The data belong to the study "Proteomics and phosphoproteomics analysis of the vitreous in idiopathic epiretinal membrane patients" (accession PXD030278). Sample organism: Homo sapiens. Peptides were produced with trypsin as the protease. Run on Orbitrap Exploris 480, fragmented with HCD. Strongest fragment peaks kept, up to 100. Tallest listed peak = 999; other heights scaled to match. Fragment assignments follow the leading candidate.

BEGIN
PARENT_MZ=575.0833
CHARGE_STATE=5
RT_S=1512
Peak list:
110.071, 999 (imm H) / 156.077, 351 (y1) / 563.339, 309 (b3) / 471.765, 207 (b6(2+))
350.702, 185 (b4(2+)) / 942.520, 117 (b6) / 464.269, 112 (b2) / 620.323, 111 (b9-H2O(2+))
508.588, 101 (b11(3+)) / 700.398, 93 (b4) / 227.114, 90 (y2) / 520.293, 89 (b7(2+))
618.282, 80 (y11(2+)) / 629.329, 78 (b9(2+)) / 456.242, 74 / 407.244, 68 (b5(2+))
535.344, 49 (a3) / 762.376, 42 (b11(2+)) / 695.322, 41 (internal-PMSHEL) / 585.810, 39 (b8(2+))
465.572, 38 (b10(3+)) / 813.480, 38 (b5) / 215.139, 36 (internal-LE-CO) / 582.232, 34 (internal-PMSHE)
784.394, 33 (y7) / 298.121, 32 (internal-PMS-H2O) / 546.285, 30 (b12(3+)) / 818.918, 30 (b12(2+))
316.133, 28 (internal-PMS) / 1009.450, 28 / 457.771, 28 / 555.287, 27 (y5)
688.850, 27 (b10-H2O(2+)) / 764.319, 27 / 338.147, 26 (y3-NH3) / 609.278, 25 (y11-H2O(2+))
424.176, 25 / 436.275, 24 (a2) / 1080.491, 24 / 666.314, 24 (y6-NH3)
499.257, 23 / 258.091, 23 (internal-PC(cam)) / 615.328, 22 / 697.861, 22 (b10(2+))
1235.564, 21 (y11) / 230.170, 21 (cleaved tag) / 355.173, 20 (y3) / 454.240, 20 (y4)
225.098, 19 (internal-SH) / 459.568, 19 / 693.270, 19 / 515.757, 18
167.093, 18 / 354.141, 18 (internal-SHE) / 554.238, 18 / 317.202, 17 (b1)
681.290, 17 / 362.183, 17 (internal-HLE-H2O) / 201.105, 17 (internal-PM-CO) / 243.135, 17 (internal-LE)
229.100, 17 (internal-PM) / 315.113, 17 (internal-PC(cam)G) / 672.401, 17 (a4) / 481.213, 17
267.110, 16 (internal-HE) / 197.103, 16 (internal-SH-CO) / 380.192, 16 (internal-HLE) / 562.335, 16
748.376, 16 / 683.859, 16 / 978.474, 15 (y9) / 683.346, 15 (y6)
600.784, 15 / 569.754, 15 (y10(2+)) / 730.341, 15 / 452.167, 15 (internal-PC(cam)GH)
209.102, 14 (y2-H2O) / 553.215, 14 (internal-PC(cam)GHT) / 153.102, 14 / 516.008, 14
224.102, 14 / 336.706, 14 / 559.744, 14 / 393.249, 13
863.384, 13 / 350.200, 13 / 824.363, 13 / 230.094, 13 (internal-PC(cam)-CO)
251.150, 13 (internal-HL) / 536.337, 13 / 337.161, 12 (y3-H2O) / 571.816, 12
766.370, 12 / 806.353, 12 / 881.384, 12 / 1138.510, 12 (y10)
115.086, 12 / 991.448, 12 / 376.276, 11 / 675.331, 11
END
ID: (tmt)-SFVHLEPMSHELPC(cam)GHTQTVQAH (confidence 99%)
Modified residues: a TMT 6/10/11-plex tag on the N-terminus and carbamidomethylation on C14 | Theoretical neutral mass: 2870.3795 Da | Intensity explained: 86% | Bonds covered: 21 of 22 | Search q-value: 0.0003 | Protein's organism: Homo sapiens